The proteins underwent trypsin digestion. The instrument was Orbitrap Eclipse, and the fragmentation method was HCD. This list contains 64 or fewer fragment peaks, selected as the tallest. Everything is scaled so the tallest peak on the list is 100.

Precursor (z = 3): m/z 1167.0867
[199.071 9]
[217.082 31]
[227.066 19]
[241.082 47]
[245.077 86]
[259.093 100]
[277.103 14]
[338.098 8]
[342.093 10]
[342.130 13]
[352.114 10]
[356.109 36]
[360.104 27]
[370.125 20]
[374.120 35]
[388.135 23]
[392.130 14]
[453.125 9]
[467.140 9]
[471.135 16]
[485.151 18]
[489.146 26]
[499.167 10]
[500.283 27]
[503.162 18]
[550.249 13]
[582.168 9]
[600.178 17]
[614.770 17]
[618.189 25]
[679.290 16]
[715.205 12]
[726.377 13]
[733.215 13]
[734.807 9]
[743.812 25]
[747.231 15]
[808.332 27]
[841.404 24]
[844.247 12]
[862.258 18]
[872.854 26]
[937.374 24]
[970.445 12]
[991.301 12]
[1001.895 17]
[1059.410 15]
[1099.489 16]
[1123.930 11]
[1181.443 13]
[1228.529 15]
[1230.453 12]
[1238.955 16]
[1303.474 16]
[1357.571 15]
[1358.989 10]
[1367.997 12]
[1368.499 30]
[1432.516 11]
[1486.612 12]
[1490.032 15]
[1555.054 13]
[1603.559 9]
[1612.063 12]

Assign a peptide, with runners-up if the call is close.
KKNEPEDEEEEEEEEEDEDDEEEDEDEE (99%)

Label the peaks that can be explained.
| m/z | ion |
|---|---|
| 217.082 | internal ED-28 |
| 227.066 | internal ED-18 |
| 245.077 | internal ED |
| 259.093 | y2-18 |
| 277.103 | y2 |
| 342.093 | internal DED-18 |
| 342.130 | internal PED |
| 360.104 | internal DED |
| 370.125 | internal EEE-18 |
| 374.120 | y3-18 |
| 388.135 | internal EEE |
| 392.130 | y3 |
| 489.146 | internal EDED |
| 500.283 | b4 |
| 503.162 | y4-18 |
| 550.249 | b9^2+ |
| 614.770 | b10^2+ |
| 618.189 | y5-18 |
| 679.290 | b11^2+ |
| 726.377 | b6 |
| 734.807 | b12-18^2+ |
| 743.812 | b12^2+ |
| 747.231 | y6-18 |
| 808.332 | b13^2+ |
| 841.404 | b7 |
| 872.854 | b14^2+ |
| 937.374 | b15^2+ |
| 970.445 | b8 |
| 1001.895 | b16^2+ |
| 1059.410 | b17^2+ |
| 1099.489 | b9 |
| 1123.930 | b18^2+ |
| 1181.443 | b19^2+ |
| 1228.529 | b10 |
| 1230.453 | b20-17^2+ |
| 1238.955 | b20^2+ |
| 1303.474 | b21^2+ |
| 1357.571 | b11 |
| 1358.989 | b22-18^2+ |
| 1367.997 | b22^2+ |
| 1368.499 | b22^2+ isotope |
| 1432.516 | b23^2+ |
| 1486.612 | b12 |
| 1490.032 | b24^2+ |
| 1603.559 | b26-17^2+ |
| 1612.063 | b26^2+ |

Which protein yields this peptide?
High mobility group protein B2 (Hmgb2, A0A8C2QD03), residues 183 to 210; the same sequence is also encoded elsewhere (other genes: 1).

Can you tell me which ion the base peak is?
m/z 259.093 is labelled y2-18, which refers to the last 2 residues (EE), charge 1+ after loss of water.

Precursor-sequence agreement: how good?
Since the calculated m/z is 1167.0821, the error works out to +3.9 ppm.